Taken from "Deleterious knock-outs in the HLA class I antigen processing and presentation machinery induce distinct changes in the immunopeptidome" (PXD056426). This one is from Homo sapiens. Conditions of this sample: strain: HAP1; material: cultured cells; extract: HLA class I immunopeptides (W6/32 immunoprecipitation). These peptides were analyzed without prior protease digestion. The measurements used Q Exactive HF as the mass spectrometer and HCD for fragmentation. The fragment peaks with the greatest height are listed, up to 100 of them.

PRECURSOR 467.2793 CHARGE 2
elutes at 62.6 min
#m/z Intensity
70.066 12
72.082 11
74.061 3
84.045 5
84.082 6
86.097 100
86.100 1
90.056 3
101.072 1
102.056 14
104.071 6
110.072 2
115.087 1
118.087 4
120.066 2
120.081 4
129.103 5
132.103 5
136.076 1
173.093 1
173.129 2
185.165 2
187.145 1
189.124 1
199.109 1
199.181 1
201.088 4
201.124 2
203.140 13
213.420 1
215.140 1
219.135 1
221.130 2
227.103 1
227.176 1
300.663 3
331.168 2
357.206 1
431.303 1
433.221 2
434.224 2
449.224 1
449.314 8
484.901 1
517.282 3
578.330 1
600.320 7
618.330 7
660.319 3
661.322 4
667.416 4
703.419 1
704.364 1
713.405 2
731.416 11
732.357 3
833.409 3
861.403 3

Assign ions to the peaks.
90.056: y1 +A, 203.140: y2 +L, 517.282: b5, 618.330: b6 +T, 731.416: b7 +L, 600.320: b6-H2O, 300.663: b6-H2O++, 667.416: b7-CH4SO, 713.405: b7-H2O, 357.206: b7-H2O++, 703.419: a7, 173.129: internal VT-CO, 187.145: internal TL-CO, 199.181: internal LL-CO, 201.124: internal VT, 215.140: internal TL, 227.176: internal LL, 72.082: imm V, 74.061: imm T, 84.082: imm K-NH3, 86.097: imm L/I

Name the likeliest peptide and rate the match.
1. KM(+15.99)AAVTLLA (confidence 98%)

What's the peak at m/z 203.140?
The ion observed at m/z 203.140 is y2. It represents the last 2 residues (LA), charge 1+.

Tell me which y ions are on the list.
y1 and y2.

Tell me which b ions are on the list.
b5, b6 and b7.